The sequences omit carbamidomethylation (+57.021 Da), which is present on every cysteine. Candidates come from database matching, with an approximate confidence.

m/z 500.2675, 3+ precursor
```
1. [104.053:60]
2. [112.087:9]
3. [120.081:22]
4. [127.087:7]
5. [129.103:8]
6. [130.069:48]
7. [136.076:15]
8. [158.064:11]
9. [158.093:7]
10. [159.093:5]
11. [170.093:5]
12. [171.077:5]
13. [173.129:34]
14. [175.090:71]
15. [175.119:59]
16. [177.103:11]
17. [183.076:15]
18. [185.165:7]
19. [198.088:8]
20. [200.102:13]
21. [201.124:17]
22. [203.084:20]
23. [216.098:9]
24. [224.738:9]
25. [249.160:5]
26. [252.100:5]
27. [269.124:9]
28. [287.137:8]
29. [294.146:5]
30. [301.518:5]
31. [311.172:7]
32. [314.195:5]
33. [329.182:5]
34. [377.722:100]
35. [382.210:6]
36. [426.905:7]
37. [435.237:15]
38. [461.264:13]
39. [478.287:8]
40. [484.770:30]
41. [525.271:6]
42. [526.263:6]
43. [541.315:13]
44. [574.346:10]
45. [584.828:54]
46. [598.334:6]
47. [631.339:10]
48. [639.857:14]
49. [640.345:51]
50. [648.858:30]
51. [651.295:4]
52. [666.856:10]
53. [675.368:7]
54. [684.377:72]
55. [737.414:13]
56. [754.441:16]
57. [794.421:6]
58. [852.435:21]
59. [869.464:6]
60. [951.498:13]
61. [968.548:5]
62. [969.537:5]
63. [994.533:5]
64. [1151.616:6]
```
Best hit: MAQSIVDYIFRR
Confidence: firm
PTMs: none; Formula: C67H107N19O18S; Error: +3.0 ppm; From protein: Vitamin B12-dependent ribonucleotide reductase (OGH68_27705, A0ABY6ICZ3); Position in protein: 834-845; Protein's organism: Streptomyces peucetius; Observed mass: 1497.781 Da
Assignments: 175.119 [y1], 478.287 [y3], 754.441 [y5], 377.722 [y5(2+)], 869.464 [y6], 435.237 [y6(2+)], 968.548 [y7], 484.770 [y7(2+)], 541.315 [y8(2+)], 584.828 [y9(2+)], 648.858 [y10(2+)], 684.377 [y11(2+)], 203.084 [b2], 158.093 [y1-NH3], 314.195 [y2-NH3], 461.264 [y3-NH3], 574.346 [y4-NH3], 737.414 [y5-NH3], 852.435 [y6-NH3], 951.498 [y7-NH3], 1151.616 [y9-NH3], 639.857 [y10-H2O(2+)], 640.345 [y10-NH3(2+)], 675.368 [y11-H2O(2+)], 175.090 [a2], 173.129 [int SI-CO], 198.088 [int QS-H2O], 200.102 [int AQ], 201.124 [int SI], 216.098 [int QS], 269.124 [int AQS-H2O], 287.137 [int AQS], 311.172 [int QSI-H2O], 329.182 [int QSI], 104.053 [imm(M)], 112.087 [imm(R-NH3)], 120.081 [imm(F)], 136.076 [imm(Y)]

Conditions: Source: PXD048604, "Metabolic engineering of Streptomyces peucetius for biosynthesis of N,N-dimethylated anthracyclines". Biological source: Streptomyces peucetius subsp. caesius. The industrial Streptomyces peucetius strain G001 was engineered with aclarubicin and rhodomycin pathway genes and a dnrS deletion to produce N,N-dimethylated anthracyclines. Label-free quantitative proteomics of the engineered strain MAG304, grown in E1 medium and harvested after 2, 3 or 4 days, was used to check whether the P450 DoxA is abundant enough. Proteolysis: trypsin. Instrument and fragmentation method: Q Exactive HF, HCD.